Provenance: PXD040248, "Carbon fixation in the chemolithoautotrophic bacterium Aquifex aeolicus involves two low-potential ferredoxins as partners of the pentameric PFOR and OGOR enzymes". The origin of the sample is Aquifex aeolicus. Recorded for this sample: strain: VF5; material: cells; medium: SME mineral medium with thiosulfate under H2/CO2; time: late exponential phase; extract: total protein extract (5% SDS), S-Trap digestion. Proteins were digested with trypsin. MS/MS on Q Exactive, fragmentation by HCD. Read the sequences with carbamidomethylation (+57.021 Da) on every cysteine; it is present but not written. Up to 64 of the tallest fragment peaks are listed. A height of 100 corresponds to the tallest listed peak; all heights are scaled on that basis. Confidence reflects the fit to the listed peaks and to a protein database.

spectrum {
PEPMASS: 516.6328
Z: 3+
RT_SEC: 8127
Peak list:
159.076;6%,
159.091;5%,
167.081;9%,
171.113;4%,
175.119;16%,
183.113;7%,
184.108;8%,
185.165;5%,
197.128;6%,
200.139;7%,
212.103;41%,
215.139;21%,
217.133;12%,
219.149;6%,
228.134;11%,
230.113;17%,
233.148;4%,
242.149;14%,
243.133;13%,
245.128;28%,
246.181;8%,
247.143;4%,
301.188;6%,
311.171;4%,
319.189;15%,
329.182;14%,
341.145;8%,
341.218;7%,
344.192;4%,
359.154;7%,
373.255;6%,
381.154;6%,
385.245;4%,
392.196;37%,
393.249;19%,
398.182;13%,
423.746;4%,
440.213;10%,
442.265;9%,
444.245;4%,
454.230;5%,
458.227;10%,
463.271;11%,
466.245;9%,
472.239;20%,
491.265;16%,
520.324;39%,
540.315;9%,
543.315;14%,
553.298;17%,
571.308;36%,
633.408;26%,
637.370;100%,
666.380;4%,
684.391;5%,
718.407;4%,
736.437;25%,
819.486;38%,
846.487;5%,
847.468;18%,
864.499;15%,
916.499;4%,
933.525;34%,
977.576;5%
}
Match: LETGAVIQVPFFVK (99%)
Theoretical neutral mass: 1546.8759 Da
Explained intensity: 57%
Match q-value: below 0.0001
Source protein: Elongation factor P (efp, O67376)
Position in protein: 157-170
Protein's organism: Aquifex aeolicus
Measured neutral mass: 1546.877 Da
Residues whose order the peaks leave open: L1-E2, T3-A5, V13-K14
Annotated peaks: 197.128 -> y3^2, 212.103 -> int TGA-H2O, 215.139 -> a2, 228.134 -> int GAV, 230.113 -> int TGA, 243.133 -> b2, 246.181 -> y2, 319.189 -> y5^2, 329.182 -> int TGAV, 341.218 -> int VIQ, 359.154 -> int ETGA, 392.196 -> int PFF, 393.249 -> y3, 444.245 -> a5, 454.230 -> b5-H2O, 472.239 -> b5, 491.265 -> int VPFF, 540.315 -> y4, 543.315 -> a6, 553.298 -> b6-H2O, 571.308 -> b6, 637.370 -> y5, 666.380 -> b7-H2O, 684.391 -> b7, 736.437 -> y6, 847.468 -> y7-NH3, 864.499 -> y7, 977.576 -> y8